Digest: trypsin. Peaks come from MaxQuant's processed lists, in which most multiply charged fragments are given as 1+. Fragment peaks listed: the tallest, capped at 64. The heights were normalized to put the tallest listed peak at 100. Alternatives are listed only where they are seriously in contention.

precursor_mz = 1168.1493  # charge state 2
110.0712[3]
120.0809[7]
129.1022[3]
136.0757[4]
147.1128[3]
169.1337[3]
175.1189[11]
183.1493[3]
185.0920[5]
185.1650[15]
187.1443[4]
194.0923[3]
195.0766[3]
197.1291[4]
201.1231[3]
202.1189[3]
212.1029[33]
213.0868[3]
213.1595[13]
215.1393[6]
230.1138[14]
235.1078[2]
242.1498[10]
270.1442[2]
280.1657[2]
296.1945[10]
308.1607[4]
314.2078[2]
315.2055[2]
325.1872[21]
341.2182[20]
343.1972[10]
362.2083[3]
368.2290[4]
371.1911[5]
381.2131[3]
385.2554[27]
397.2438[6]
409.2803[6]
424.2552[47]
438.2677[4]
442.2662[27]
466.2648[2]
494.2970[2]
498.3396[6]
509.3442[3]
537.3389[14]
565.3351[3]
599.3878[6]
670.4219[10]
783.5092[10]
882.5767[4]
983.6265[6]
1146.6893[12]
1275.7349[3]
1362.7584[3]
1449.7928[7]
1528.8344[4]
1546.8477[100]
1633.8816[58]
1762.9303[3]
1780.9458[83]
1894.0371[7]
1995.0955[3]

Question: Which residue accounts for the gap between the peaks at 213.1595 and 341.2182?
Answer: The distance between the peaks is 128.0587, which fits the residue mass of glutamine (Q), 128.0586.

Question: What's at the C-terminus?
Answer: That is arginine (R).

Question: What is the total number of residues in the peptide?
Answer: 21 residues in total.

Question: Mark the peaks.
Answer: 120.0809: F immonium; 136.0757: Y immonium; 175.1189: y1; 185.0920: internal SP; 185.1650: a2; 187.1443: internal TI-CO; 197.1291: internal TI-H2O; 201.1231: internal TV; 202.1189: internal QT-CO; 212.1029: internal QT-H2O; 213.1595: b2; 215.1393: internal TI; 230.1138: internal QT; 235.1078: internal FS; 242.1498: internal IQ; 296.1945: internal TVL-H2O; 314.2078: internal TVL; 325.1872: internal IQT-H2O; 341.2182: b3; 343.1972: internal IQT; 362.2083: internal TIF; 368.2290: y3-NH3; 385.2554: y3; 424.2552: b4-H2O; 442.2662: b4; 498.3396: y4; 537.3389: b5-H2O; 565.3351: y10-NH3++; 599.3878: y5; 670.4219: y6; 783.5092: y7; 882.5767: y8; 983.6265: y9; 1146.6893: y10; 1275.7349: y11; 1362.7584: y12; 1449.7928: y13; 1528.8344: y14-H2O; 1546.8477: y14; 1633.8816: y15; 1762.9303: y16-H2O; 1780.9458: y16; 1894.0371: y17; 1995.0955: y18

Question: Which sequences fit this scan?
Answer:
1. VIQTIFSPSSEYTVLATIPIR - 99%

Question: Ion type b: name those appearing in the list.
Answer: b2, b3 and b4.

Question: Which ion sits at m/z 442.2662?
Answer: The ion b4 accounts for m/z 442.2662: the first 4 residues (VIQT), charge 1+.

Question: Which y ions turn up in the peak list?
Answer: y1, y3, y4, y5, y6, y7, y8, y9, y10, y11, y12, y13, y14, y15, y16, y17 and y18.